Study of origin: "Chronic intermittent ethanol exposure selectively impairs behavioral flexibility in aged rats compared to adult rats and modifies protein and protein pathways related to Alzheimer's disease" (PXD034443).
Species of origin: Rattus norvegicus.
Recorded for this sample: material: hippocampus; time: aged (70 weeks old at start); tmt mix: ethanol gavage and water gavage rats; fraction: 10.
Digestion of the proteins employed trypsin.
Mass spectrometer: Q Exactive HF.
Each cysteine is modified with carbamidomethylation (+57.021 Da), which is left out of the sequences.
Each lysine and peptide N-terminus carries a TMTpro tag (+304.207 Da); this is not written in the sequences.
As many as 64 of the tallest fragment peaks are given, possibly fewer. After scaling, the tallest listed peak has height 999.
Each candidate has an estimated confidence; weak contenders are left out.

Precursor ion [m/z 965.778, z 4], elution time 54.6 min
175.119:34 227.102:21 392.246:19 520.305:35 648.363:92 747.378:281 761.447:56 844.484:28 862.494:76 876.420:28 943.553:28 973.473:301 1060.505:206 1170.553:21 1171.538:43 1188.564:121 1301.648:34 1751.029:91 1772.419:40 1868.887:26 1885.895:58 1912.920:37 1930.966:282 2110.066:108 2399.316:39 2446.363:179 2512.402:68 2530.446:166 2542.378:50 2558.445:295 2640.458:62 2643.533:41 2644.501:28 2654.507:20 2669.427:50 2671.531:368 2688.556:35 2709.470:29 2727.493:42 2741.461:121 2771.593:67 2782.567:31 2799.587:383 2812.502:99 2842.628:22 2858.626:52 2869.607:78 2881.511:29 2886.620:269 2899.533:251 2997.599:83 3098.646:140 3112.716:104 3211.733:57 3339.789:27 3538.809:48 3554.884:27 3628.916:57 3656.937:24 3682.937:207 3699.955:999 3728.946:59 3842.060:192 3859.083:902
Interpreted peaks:
175.119 y1 +R
747.378 y7
876.420 y8 +E
973.473 y9 +P
1060.505 y10 +S
1188.564 y11 +Q
1301.648 y12 +L
2110.066 y20
2542.378 y21 +K
2741.461 y23 +AQ
2812.502 y24 +A
2899.533 y25 +S
392.246 b1 +S
520.305 b2 +Q
648.363 b3 +Q
761.447 b4 +L
862.494 b5 +T
1751.029 b11
2446.363 b18
1170.553 y11-H2O
1171.538 y11-NH3
2881.511 y25-H2O
844.484 b5-H2O
943.553 b6-H2O
2654.507 b20-H2O
2782.567 b21-H2O
2869.607 b22-H2O
Sequence: SQQLTVSAAQKPRPSSGNLLQSPEPSYGPAR (0.99)
Monoisotopic mass: 3859.0837 Da | Share of listed intensity explained: 31% | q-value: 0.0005 | Species: Rattus norvegicus | Neutral mass: 3859.083 Da